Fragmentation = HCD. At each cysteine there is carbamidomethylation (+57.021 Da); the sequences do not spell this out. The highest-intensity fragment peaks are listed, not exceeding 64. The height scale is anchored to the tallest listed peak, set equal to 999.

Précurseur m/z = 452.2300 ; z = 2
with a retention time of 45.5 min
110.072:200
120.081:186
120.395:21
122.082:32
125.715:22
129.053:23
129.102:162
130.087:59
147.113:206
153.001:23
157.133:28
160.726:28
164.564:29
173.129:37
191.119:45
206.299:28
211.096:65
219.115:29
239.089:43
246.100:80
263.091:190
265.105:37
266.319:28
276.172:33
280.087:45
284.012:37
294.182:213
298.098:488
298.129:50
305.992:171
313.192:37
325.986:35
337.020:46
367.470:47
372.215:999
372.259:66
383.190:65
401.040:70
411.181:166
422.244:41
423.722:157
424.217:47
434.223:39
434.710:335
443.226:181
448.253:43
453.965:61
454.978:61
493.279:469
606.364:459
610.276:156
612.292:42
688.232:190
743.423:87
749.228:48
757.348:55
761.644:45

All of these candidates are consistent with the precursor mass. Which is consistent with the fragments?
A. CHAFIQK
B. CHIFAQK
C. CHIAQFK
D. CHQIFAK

C, sequence CHIAQFK. A count of matched b and y ions gives 6 for A, 8 for B, 11 for C and 6 for D.

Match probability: 0.99
Assignments:
  147.113 y1
  294.182 y2
  422.244 y3
  493.279 y4
  606.364 y5
  743.423 y6
  372.215 y6^2+
  298.098 b2
  411.181 b3
  610.276 b5
  757.348 b6
  129.102 y1-18
  130.087 y1-17
  276.172 y2-18
  280.087 b2-18
  383.190 a3
  443.226 parent-18^2+
  110.072 imm. H
  120.081 imm. F